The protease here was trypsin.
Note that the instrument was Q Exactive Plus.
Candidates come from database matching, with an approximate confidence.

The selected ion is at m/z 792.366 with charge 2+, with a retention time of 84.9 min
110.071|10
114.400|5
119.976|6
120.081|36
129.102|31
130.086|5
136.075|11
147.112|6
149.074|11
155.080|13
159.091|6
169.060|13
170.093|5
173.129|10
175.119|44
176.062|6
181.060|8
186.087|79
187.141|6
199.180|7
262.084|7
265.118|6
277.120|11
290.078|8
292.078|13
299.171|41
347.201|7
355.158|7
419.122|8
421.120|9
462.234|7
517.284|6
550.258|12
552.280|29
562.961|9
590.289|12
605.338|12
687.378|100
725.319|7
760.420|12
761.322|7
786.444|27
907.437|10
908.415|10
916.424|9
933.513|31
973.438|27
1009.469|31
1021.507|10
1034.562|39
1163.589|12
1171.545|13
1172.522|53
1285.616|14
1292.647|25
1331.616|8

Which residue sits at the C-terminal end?
That is arginine (R).

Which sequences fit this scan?
MC[Carbamidomethyl]EETFVPSQSLR (confident, 99%)

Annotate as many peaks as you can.
imm(F) (120.081), y1+ (175.119), b2+ (292.078), int C[Carbamidomethyl]EE (419.122), b3+ (421.120), y6+ (687.378), y7+ (786.444), y8+ (933.513), y9+ (1034.562), y11+ (1292.647)